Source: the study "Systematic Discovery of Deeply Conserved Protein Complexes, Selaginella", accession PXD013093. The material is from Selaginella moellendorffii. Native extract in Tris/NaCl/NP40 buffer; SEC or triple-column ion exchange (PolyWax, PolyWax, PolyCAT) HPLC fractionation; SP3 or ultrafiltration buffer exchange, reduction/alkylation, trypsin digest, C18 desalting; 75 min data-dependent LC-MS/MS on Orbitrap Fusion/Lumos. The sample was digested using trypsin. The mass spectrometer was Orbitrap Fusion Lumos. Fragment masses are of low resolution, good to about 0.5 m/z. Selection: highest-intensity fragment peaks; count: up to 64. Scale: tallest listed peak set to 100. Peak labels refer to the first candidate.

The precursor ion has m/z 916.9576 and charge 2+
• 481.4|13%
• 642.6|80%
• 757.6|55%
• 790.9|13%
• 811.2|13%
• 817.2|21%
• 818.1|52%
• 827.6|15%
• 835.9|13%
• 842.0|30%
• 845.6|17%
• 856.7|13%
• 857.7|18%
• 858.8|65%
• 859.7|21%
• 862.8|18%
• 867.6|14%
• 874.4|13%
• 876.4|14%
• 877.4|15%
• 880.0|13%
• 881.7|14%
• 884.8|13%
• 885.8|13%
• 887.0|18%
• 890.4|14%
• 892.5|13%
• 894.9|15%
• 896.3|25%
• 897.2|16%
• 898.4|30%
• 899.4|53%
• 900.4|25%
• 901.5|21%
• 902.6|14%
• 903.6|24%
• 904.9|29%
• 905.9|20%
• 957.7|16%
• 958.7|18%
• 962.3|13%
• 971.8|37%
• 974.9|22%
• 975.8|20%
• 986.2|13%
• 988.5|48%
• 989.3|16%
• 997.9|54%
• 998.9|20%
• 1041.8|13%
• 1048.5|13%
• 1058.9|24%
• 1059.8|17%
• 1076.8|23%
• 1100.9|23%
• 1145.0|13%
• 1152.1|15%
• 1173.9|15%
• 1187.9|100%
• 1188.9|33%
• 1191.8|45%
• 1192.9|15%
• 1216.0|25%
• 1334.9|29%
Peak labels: y5+ (642.6) | y6+ +D (757.6) | y7+ +T (858.8) | y8+ +L (971.8) | y9+ +E (1100.9) | y10+ +S (1187.9) | y11+ +F (1334.9) | b8+ (862.8) | b10+ +LT (1076.8) | b11+ +D (1191.8) | b8-NH3+ (845.6) | b9-H2O+ (957.7) | b9-NH3+ (958.7) | b10-H2O+ (1058.9) | b11-H2O+ (1173.9) | y7+ isotope (859.7) | b10-H2O+ isotope (1059.8) | y10+ isotope (1188.9) | b11+ isotope (1192.9)
Assignment: ELANAFSELTDPIEQR
ID confidence: fairly high
Could also be: none
Mods: none | Molecular formula: C79H125N21O29 | Calculated mass: 1831.8952 Da | Precursor mass error: +3.0 ppm | Share of listed intensity explained: 42% | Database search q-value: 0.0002 | From protein: Lysine--tRNA ligase (SELMODRAFT_154531, D8SDT6) | Protein positions: 403-418 | Protein's organism: Selaginella moellendorffii